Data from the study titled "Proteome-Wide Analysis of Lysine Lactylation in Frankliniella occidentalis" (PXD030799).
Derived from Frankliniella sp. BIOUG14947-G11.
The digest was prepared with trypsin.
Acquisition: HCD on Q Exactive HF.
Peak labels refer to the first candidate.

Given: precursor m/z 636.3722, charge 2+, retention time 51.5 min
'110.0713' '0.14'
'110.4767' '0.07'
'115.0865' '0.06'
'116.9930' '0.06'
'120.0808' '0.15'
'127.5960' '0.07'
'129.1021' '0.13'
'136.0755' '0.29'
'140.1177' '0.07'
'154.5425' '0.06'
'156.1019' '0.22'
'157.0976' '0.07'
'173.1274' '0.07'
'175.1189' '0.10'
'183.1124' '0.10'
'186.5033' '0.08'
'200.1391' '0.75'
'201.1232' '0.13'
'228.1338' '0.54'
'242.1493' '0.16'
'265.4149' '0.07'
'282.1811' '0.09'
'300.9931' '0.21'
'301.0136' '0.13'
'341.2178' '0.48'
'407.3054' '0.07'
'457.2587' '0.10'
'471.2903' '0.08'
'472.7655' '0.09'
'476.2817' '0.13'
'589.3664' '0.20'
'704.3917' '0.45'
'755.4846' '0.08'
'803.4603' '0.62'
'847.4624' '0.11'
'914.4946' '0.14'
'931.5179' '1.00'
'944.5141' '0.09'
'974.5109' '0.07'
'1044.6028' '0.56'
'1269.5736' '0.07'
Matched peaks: {"y1 +R": 175.1189, "y3 +TK[Lactyl]": 476.2817, "y4 +L": 589.3664, "y5 +D": 704.3917, "y6 +V": 803.4603, "y7 +Q": 931.5179, "y8 +L": 1044.6028, "b2 +NL": 228.1338, "b3 +L": 341.2178, "y7-17": 914.4946, "y7-18(2+)": 457.2587, "a2": 200.1391, "int(LQ)": 242.1493}
Putative IDs:
1. NLLQVDLTK[Lactyl]R (strong, 90%)
PTMs: lactylation on K9
Monoisotopic mass: 1270.7245 Da
Protein match: cAMP-dependent protein kinase (LOC113217618, A0A6J1TIN2)
Residues: 273-282
Observed mass: 1270.730 Da